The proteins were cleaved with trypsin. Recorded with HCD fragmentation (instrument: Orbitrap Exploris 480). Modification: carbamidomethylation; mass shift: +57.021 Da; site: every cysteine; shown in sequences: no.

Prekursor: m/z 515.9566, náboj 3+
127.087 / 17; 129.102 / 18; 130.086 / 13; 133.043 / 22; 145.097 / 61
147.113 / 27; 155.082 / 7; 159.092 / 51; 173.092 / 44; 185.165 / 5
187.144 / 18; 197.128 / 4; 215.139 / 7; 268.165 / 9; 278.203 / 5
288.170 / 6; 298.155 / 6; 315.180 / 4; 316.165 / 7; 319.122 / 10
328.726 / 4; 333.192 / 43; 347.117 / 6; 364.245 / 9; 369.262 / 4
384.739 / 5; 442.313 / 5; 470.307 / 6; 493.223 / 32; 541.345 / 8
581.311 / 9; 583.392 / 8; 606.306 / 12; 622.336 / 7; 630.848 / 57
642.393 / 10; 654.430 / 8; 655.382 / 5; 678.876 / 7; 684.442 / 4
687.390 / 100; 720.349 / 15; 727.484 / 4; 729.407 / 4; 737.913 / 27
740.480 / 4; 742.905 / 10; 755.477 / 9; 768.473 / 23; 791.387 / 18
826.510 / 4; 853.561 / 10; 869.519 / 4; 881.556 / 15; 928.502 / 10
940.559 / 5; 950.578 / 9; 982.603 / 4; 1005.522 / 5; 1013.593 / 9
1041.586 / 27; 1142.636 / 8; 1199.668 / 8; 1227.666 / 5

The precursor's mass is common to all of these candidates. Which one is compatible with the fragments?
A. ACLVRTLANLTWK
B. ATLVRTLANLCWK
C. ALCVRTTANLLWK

B = ATLVRTLANLCWK. Matched fragment ions of the b and y series: 3 for A, 17 for B and 3 for C.

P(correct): 99%
Interpreted peaks: 129.102 = y1-H2O | 130.086 = y1-NH3 | 133.043 = immonium C(cam) | 145.097 = a2 | 147.113 = y1 | 155.082 = b2-H2O | 159.092 = immonium W | 173.092 = b2 | 187.144 = internal-TL-CO | 197.128 = internal-TL-H2O | 215.139 = internal-TL | 268.165 = b3-H2O | 315.180 = y2-H2O | 316.165 = y2-NH3 | 319.122 = internal-CW-CO | 333.192 = y2 | 347.117 = internal-CW | 369.262 = internal-LVR | 470.307 = internal-TLVR | 493.223 = y3 | 541.345 = b5 | 581.311 = y9²⁺ | 606.306 = y4 | 622.336 = y10-NH3²⁺ | 630.848 = y10²⁺ | 642.393 = b6 | 678.876 = y11-NH3²⁺ | 687.390 = y11²⁺ | 720.349 = y5 | 727.484 = a7 | 729.407 = y12-NH3²⁺ | 737.913 = y12²⁺ | 755.477 = b7 | 791.387 = y6 | 826.510 = b8 | 940.559 = b9 | 1005.522 = y8